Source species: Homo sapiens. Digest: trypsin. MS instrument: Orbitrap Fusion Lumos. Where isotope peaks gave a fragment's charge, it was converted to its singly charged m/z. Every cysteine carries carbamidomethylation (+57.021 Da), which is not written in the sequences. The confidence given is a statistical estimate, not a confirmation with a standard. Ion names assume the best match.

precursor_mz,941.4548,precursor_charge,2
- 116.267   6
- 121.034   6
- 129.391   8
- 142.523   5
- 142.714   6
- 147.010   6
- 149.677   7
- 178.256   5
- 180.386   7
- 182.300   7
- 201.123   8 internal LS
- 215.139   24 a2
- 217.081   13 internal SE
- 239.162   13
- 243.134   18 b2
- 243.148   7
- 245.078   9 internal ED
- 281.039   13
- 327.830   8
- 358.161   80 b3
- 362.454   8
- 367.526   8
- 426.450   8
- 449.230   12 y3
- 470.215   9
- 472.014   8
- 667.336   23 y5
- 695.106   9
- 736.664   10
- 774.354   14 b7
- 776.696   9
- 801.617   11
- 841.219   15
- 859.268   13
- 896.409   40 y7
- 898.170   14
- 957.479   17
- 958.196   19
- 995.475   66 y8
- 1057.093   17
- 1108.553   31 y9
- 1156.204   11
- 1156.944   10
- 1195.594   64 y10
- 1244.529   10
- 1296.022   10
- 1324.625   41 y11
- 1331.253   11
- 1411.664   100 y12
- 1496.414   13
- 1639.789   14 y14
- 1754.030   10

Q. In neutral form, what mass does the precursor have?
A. Computed: 1880.895 Da. Method: (m/z − 1.00728) × 2.

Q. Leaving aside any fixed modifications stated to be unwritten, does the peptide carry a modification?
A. Yes. Present: a heavy SILAC label on K16.

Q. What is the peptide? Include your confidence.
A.
- LEDLSESIVNDFAYMK(+8.01)	99%

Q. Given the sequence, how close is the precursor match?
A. The theoretical value, m/z 941.4551, yields a relative error of -0.4 ppm.

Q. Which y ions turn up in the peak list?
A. y3, y5, y7, y8, y9, y10, y11, y12 and y14.